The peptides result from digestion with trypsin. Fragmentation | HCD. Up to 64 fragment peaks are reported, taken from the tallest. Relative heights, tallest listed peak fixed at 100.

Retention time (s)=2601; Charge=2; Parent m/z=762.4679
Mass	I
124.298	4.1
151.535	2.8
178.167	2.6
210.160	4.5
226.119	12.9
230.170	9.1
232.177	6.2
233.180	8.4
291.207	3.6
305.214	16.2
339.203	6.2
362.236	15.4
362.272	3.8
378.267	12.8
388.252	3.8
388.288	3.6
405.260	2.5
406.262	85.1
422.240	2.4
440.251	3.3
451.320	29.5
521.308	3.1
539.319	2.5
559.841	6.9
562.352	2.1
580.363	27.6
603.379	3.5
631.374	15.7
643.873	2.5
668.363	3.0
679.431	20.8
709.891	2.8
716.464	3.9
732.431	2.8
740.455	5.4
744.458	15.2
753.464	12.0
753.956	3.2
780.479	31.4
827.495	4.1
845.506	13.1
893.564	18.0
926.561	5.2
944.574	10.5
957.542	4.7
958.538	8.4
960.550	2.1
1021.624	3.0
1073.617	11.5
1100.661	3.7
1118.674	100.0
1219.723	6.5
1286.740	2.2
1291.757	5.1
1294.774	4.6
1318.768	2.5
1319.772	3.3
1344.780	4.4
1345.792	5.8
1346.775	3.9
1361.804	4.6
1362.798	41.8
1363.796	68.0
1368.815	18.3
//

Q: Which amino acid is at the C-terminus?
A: Lysine, written K.

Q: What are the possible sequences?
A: [TMTpro]-TPQLTVEK[TMTpro]
Confidence: 0.99

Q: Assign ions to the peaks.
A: y7 = 1118.674 | b1 = 406.262 | y4 = 780.479 | y1 = 451.320 | y2 = 580.363 | y3 = 679.431 | y5 = 893.564 | intact tag = 305.214 | b3 = 631.374 | b4 = 744.458 | b5 = 845.506 | int(PQ) = 226.119 | a1 = 378.267 | p-H2O++ = 753.464 | b7 = 1073.617 | b6 = 944.574 | y7++ = 559.841 | int(PQL) = 339.203 | b6-H2O = 926.561 | b5-H2O = 827.495 | a4 = 716.464 | y7-H2O = 1100.661 | a3 = 603.379 | int(PQLT) = 440.251 | p-NH3++ = 753.956 | y6 = 1021.624 | int(PQLTVE) = 668.363 | int(PQLTV) = 539.319 | y2-H2O = 562.352

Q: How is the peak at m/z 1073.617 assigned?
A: Ion: b7. m/z: 1073.617. Corresponds to the first 7 residues (TPQLTVE), charge 1+.